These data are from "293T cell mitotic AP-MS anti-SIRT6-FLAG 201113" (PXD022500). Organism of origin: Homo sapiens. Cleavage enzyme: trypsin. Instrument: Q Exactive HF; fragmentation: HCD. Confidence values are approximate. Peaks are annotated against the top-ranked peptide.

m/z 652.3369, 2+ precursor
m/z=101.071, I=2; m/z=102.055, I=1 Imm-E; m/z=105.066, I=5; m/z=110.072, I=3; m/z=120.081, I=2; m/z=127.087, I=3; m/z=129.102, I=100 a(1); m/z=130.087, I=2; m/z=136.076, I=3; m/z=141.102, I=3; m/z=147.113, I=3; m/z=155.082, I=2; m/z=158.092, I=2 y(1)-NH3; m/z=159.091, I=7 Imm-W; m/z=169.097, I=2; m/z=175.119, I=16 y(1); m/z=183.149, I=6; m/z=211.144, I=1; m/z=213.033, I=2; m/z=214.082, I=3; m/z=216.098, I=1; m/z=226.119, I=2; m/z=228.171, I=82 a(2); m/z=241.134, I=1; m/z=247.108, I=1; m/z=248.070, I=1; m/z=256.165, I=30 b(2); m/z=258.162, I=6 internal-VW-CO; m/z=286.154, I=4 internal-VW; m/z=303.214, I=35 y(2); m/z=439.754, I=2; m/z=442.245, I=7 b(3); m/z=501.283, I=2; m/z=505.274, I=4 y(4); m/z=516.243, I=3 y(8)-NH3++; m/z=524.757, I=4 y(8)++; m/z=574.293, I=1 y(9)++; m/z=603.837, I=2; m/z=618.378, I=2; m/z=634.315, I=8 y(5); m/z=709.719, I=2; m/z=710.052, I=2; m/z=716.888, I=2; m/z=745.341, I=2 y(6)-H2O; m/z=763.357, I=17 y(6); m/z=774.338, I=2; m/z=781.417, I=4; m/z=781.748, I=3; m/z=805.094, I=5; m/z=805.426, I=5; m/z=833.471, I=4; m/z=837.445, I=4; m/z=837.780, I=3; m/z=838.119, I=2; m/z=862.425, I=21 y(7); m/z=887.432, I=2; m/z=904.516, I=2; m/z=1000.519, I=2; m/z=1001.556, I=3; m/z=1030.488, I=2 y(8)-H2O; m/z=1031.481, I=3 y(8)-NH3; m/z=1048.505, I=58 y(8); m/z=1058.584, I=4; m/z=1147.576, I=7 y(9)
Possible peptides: {"[+57.0215]-VVWVEESDKR": 0.80, "anything else": 0.20}